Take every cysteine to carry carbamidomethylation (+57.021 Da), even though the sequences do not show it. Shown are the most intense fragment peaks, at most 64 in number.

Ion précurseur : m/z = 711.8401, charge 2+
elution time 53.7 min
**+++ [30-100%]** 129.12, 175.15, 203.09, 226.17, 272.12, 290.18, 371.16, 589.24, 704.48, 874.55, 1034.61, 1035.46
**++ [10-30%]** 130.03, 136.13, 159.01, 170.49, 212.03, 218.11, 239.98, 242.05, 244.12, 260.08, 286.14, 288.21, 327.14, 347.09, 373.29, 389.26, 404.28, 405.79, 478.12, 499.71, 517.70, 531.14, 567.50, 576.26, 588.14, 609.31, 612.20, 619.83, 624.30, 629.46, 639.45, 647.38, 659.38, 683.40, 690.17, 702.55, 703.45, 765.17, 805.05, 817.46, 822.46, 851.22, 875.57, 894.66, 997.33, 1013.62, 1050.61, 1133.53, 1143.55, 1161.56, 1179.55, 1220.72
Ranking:
1. MASVCGIDAETLR: 0.99
Modifications: only the fixed ones | Formula: C57H99N17O21S2 | Monoisotopic mass: 1421.6643 Da | Matched intensity: 47% | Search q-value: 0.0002 | Order taken from the database: M1-A2, A9-T11, L12-R13
Assigned peaks:
y_1 or a_2: 175.15
b_2: 203.09
b_3-H2O: 272.12
y_2: 288.21
b_3: 290.18
b_4-H2O: 371.16
b_4 or y_3: 389.26
b_5-H2O: 531.14
y_10²⁺: 567.50
y_5: 589.24
y_6: 704.48
y_7: 817.46
y_8: 874.55
y_8+i: 875.57
y_9: 1034.61
y_9+i: 1035.46
y_10: 1133.53
y_11: 1220.72

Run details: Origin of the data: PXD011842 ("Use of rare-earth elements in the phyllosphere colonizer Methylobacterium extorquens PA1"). Species of origin: Methylorubrum extorquens PA1. Conditions of this sample: strain: PA1; material: bacterial cells. Peptides were generated by digestion with trypsin. Fragmentation: HCD; instrument: Orbitrap Fusion. Expect fragment mass errors of up to 0.5 m/z.